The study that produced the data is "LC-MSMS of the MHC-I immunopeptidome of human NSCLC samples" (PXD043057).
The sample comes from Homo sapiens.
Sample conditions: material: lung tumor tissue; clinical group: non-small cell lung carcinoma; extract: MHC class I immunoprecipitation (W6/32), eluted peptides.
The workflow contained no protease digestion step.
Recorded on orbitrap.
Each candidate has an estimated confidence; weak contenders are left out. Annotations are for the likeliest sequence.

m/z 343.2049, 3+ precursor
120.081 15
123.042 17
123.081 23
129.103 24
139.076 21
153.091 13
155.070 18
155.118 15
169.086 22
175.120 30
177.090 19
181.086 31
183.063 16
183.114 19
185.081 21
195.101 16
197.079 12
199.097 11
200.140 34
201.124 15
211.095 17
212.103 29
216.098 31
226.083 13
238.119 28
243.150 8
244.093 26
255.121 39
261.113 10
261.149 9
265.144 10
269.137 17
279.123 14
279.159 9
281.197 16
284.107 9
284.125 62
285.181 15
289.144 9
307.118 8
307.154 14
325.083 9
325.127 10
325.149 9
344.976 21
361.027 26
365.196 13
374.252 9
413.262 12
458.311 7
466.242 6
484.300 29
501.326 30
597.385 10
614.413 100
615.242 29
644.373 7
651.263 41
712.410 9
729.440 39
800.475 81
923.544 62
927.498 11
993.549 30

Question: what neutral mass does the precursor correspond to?
Result 1026.593 Da; calc: (m/z − 1.00728) × 3.

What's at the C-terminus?
Arginine, symbol R.

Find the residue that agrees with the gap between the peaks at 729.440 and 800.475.
The step is 71.035; alanine (A) has residue mass 71.037 and matches it.

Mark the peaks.
175.120: y1; 200.140: a2; 413.262: y3-NH3; 484.300: y4-NH3; 501.326: y4; 597.385: y5-NH3; 614.413: y5; 712.410: y6-NH3; 729.440: y6; 800.475: y7

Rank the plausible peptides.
{"NIADLAVRR": 0.99}

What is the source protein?
Contactin-associated protein 1 (CNTNAP1, P78357), residues 333 to 341.

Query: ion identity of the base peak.
The annotation at m/z 614.413 is y5, which stands for the last 5 residues (LAVRR), charge 1+.

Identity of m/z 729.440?
m/z 729.440 is identified as y6, representing the last 6 residues (DLAVRR), charge 1+.

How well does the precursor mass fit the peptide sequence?
The theoretical value, m/z 343.2051, yields a relative error of -0.5 ppm.